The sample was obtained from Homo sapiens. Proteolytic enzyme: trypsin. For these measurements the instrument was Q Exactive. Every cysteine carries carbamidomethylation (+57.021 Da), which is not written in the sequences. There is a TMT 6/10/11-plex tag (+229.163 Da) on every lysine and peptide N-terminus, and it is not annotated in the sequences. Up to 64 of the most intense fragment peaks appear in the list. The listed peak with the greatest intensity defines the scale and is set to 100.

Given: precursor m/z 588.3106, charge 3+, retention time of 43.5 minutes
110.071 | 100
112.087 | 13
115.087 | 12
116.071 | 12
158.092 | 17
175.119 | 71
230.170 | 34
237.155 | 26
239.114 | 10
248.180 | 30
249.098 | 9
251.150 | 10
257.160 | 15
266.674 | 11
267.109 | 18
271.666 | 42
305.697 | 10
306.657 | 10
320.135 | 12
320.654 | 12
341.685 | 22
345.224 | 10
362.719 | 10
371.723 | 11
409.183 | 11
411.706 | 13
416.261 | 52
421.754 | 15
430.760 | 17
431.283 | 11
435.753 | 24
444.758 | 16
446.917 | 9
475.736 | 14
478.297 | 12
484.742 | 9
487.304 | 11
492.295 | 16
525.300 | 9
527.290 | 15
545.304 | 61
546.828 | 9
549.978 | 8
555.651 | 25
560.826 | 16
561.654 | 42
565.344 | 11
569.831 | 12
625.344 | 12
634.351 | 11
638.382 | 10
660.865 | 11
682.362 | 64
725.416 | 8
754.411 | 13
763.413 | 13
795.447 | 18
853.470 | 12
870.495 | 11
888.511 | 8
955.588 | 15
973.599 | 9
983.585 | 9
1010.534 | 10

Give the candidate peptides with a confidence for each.
SRS(ph)LSQIHEAAVR
P(correct): 95%

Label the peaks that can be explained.
110.071: H immonium, 112.087: R-NH3 immonium, 158.092: y1-NH3+, 175.119: y1+, 230.170: tag ion, 237.155: b2++, 239.114: HE-CO internal, 249.098: HE-H2O internal, 251.150: IH internal, 257.160: y2-NH3+, 267.109: HE internal, 271.666: b3-H3PO4++, 320.654: b3++, 341.685: y6++, 345.224: y3+, 371.723: b5-H3PO4++, 409.183: HEAA internal, 411.706: b5-H2O++, 416.261: y4+, 435.753: b6-H3PO4++, 475.736: b6-H2O++, 484.742: b6++, 492.295: b7-H3PO4++, 527.290: y5-H2O+, 545.304: y5+, 555.651: precursor-H3PO4+++, 560.826: b8-H3PO4++, 625.344: b9-H3PO4++, 660.865: b10-H3PO4++, 682.362: y6+, 795.447: y7+, 870.495: b6-H3PO4+, 983.585: b7-H3PO4+, 1010.534: y9+

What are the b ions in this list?
b2, b3 and b6.